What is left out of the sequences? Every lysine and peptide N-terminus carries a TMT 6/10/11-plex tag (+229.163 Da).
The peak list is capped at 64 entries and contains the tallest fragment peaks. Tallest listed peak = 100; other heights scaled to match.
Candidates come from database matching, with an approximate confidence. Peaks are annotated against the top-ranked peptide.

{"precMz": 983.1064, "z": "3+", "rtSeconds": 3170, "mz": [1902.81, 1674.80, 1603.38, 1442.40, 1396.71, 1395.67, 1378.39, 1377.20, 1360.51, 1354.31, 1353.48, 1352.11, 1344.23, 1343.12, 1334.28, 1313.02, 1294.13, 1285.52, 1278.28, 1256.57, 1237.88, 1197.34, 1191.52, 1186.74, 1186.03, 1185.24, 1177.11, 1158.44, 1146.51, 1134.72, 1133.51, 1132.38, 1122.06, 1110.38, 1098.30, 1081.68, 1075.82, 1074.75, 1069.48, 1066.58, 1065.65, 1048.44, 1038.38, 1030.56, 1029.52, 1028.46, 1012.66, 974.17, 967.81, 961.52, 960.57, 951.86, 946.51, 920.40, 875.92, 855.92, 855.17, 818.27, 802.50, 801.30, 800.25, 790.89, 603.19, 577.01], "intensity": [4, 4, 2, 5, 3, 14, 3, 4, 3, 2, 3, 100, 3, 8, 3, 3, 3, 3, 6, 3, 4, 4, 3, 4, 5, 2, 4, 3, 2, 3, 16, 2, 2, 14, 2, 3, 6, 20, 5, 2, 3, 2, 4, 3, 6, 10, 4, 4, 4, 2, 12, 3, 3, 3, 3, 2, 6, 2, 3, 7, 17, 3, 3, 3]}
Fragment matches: 960.57: y18^2; 1074.75: y20^2 +LD; 800.25: b4; 1028.46: b6 +LD; 1256.57: b8 +EV; 946.51: b15^2; 1110.38: b18^2 +QSL; 1186.03: b19^2 +E[Cation:Na]; 1294.13: b21^2 +SE; 1038.38: y9-18; 801.30: b4 isotope; 1029.52: b6 isotope
Interpretation: YYEDLDEVSSTSSVSQSLESEDAR + a sodium ion in place of a proton (+21.982 Da) (site open) (weak)
Neutral mass: 2946.297 Da

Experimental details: Taxon: Homo sapiens. The sample was digested using trypsin. Instrument = LTQ Orbitrap; fragmentation = CID. Fragment m/z values are accurate only to about 0.5.